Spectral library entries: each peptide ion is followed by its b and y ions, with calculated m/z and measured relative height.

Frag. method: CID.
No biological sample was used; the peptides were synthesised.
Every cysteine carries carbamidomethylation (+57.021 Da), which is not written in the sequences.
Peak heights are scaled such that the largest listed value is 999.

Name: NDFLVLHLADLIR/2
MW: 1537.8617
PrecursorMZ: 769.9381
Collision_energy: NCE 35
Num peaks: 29
230.0771 20 b2
288.2030 30 y2
377.1456 400 b3
401.2871 380 y3
419.2507 40 y7^2
475.7927 50 y8^2
476.7662 20 b8^2
490.2296 210 b4
516.3140 130 y4
525.3269 70 y9^2
581.8690 100 y10^2
587.3511 310 y5
589.2980 220 b5
655.4032 699 y11^2
682.8823 10 b12^2
700.4352 390 y6
702.3821 100 b6
712.9166 30 y12^2
837.4941 969 y7
839.4410 200 b7
950.5782 999 y8
952.5251 220 b8
1023.5622 120 b9
1049.6466 509 y9
1138.5891 380 b10
1162.7307 150 y10
1251.6732 40 b11
1309.7991 20 y11
1364.7573 70 b12

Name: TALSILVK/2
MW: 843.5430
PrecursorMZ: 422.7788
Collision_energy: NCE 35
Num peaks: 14
147.1128 20 y1
173.0921 340 b2
246.1812 20 y2
286.1761 70 b3
336.7364 50 y6^2
359.2653 20 y3
372.2549 10 y7^2
373.2082 20 b4
472.3493 30 y4
559.3813 240 y5
599.3763 10 b6
672.4655 999 y6
698.4447 20 b7
743.5026 30 y7

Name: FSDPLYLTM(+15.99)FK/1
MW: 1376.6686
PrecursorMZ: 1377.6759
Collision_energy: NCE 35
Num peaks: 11
441.2166 22 y3
542.2643 89 y4
655.3484 78 y5
723.3348 33 b6
818.4117 144 y6
836.4189 89 b7
937.4666 78 b8
1028.5485 999 y8
1084.5020 67 b9
1143.5754 44 y9
1231.5704 89 b10

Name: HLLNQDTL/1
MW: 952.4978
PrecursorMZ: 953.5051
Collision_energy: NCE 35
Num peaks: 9
364.2343 90 b3
476.2351 70 y4
478.2773 170 b4
590.2780 120 y5
606.3358 320 b5
703.3621 400 y6
721.3628 999 b6
816.4462 150 y7
822.4105 559 b7

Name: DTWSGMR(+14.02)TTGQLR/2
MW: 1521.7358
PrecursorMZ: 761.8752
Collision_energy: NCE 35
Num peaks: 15
288.2030 10 y2
416.2616 10 y3
473.2831 30 y4
517.2822 20 y9^2
547.2147 10 b5
560.7982 10 y10^2
574.3307 40 y5
653.8379 40 y11^2
675.3784 80 y6
704.3617 999 y12^2
848.3719 20 b7
1050.4673 20 b9
1107.4888 10 b10
1235.5474 20 b11
1348.6315 60 b12

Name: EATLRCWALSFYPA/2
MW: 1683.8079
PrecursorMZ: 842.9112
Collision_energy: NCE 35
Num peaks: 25
350.1711 230 y3
459.2185 30 b7^2
497.2395 40 y4
551.2791 30 b9^2
571.3198 40 b5
584.2715 160 y5
594.7952 60 b10^2
668.3293 220 b11^2
692.3475 60 y11^2
697.3555 130 y6
731.3505 140 b6
742.8714 60 y12^2
749.8610 929 b12^2
768.3926 80 y7
778.3900 70 y13^2
798.3874 769 b13^2
917.4298 100 b7
954.4720 70 y8
988.4669 160 b8
1101.5510 609 b9
1114.5027 60 y9
1188.5830 130 b10
1270.6038 20 y10
1335.6514 410 b11
1498.7147 999 b12

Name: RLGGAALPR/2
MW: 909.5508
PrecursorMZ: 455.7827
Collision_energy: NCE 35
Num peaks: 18
175.1190 180 y1
228.1399 10 b5^2
263.6584 10 b6^2
270.1924 20 b2
272.1717 170 y2
321.1901 10 y7^2
327.2139 30 b3
368.7269 50 b8^2
377.7321 20 y8^2
384.2354 50 b4
385.2558 50 y3
526.3096 190 b6
527.3300 90 y5
584.3515 60 y6
639.3937 999 b7
641.3729 430 y7
736.4464 170 b8
754.4570 539 y8

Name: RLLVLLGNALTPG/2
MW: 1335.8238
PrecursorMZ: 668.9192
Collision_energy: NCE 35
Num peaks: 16
274.1397 70 y3
383.2765 10 b3
475.8109 40 b9^2
482.3449 30 b4
532.3530 70 b10^2
582.8768 649 b11^2
595.4290 40 b5
629.3253 40 y7
631.4032 30 b12^2
708.5131 90 b6
742.4094 20 y8
855.4935 30 y9
879.5775 20 b8
950.6146 40 b9
1063.6986 210 b10
1164.7463 999 b11

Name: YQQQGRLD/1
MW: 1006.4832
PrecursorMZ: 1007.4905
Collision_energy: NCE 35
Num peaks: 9
292.1292 20 b2
420.1878 20 b3
460.2514 20 y4
548.2463 50 b4
588.3100 40 y5
605.2678 20 b5
716.3686 60 y6
761.3689 999 b6
874.4530 789 b7

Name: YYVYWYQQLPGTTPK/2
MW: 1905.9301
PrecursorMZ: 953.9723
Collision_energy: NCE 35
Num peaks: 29
327.1339 90 b2
345.2133 80 y3
357.2133 10 y7^2
426.2024 100 b3
446.2609 20 y4
485.2718 20 y9^2
503.2824 30 y5
589.2657 70 b4
600.3351 999 y6
659.8431 20 y11^2
713.4192 230 y7
741.3748 100 y12^2
775.3450 110 b5
790.9090 90 y13^2
841.4778 190 y8
872.4407 40 y14^2
938.4083 330 b6
969.5364 120 y9
1066.4669 80 b7
1132.5997 250 y10
1194.5255 140 b8
1307.6095 759 b9
1318.6790 240 y11
1404.6624 10 b10
1481.7423 110 y12
1562.7314 120 b12
1663.7792 150 b13
1743.8740 10 y14
1760.8319 20 b14

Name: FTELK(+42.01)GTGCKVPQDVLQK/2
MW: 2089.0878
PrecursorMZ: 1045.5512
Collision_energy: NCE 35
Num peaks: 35
378.1660 10 b3
388.2554 50 y3
487.3239 150 y4
491.2500 20 b4
602.3508 50 y5
661.3555 40 b5
680.8501 70 b12^2
715.3770 20 y13^2
718.3770 20 b6
730.4094 20 y6
800.4298 90 y14^2
802.3929 40 b14^2
819.4247 20 b7
827.4622 999 y7
851.9271 50 b15^2
856.9718 160 y15^2
876.4462 20 b8
908.4691 50 b16^2
921.4931 70 y16^2
926.5306 130 y8
972.0170 30 y17^2
972.4984 90 b17^2
1036.4768 250 b9
1054.6255 20 y9
1164.5718 90 b10
1214.6561 30 y10
1263.6401 779 b11
1271.6776 140 y11
1372.7253 60 y12
1429.7468 260 y13
1488.7516 40 b13
1599.8523 40 y14
1603.7784 190 b14
1702.8469 70 b15
1815.9309 70 b16

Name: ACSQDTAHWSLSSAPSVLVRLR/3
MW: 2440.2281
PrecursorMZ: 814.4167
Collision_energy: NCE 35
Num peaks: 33
470.3085 61 y8^2
543.3726 12 y4
549.3431 24 y10^2
562.1926 12 b5
592.8591 49 y11^2
629.2695 12 b11^2
649.4012 37 y12^2
656.4566 24 y5
663.2403 24 b6
672.7855 24 b12^2
692.9172 146 y13^2
716.3015 24 b13^2
734.2774 37 b7
751.8201 37 b14^2
755.5250 37 y6
785.9568 256 y14^2
800.3464 61 b15^2
843.8625 24 b16^2
854.4863 329 y15^2
871.3363 61 b8
890.0048 195 y16^2
939.6098 37 y8
940.5287 390 y17^2
998.0422 353 y18^2
999.4729 49 b19^2
1057.4156 85 b9
1062.0714 219 y19^2
1077.5234 24 b20^2
1097.6790 37 y10
1105.5874 999 y20^2
1134.0656 37 b21^2
1144.4476 24 b10
1384.8270 12 y13